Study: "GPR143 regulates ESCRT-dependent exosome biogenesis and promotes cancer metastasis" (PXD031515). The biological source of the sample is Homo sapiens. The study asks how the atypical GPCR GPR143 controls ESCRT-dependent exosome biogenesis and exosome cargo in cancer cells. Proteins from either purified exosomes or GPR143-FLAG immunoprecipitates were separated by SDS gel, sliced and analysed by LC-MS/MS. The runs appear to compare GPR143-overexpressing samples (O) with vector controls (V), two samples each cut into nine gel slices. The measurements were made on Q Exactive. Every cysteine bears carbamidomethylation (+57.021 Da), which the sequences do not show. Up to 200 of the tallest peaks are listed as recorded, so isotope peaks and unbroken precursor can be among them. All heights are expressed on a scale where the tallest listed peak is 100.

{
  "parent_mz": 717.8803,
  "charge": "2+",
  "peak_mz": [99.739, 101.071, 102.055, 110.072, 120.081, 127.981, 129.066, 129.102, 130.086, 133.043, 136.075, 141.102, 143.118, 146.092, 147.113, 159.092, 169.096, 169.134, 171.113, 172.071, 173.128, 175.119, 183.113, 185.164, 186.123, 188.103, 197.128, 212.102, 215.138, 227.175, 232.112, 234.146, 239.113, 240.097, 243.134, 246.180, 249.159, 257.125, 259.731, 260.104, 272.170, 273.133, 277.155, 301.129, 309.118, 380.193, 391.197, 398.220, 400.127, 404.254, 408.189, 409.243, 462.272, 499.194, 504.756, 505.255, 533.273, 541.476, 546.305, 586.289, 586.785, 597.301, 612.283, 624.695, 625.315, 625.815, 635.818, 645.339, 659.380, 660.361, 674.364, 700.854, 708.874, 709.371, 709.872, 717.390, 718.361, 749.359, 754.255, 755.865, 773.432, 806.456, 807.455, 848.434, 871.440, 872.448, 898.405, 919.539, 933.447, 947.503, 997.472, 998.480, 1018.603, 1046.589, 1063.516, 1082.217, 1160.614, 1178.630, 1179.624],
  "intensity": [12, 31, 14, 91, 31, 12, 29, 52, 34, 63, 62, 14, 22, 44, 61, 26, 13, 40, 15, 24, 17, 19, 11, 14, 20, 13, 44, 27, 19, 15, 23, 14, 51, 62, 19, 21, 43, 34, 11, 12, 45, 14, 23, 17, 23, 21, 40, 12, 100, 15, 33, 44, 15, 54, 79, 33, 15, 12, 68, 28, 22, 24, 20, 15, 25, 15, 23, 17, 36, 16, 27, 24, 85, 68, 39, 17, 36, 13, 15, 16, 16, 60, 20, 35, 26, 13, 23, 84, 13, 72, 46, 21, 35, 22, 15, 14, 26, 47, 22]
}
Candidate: QQCVLFLHYVK (99%)
Modifications: only the fixed ones | Theoretical neutral mass: 1433.7489 Da | Mass error: -2.0 ppm | Explained intensity: 56% | Bond coverage: 9 of 10 | Protein match: Protein MMS22-like (MMS22L, Q6ZRQ5) | Protein positions: 128-138 | Taxon: Homo sapiens
Fragment matches:
101.071 → a1
110.072 → imm H
120.081 → imm F
129.102 → y1-H2O
130.086 → y1-NH3
133.043 → imm C(cam)
136.075 → imm Y
147.113 → y1
232.112 → int(CV-CO)
239.113 → b2-H2O
240.097 → b2-NH3
246.180 → y2
257.125 → b2
260.104 → int(CV)
273.133 → int(HY-CO)
301.129 → int(HY)
398.220 → int(FLH)
400.127 → b3-NH3
409.243 → y3
499.194 → b4-NH3
504.756 → b8-H2O++
505.255 → b8-H2O++ 13C
546.305 → y4
586.289 → b9-H2O++
586.785 → b9-H2O++ 13C
612.283 → b5-NH3
635.818 → b10-H2O++
645.339 → y10-NH3++
659.380 → y5
708.874 → prec-H2O++
709.371 → prec-H2O++ 13C
709.872 → prec-H2O++ 13C2
806.456 → y6
807.455 → y6 13C
871.440 → b7-H2O
872.448 → b7-H2O 13C
919.539 → y7
1018.603 → y8
1178.630 → y9
1179.624 → y9 13C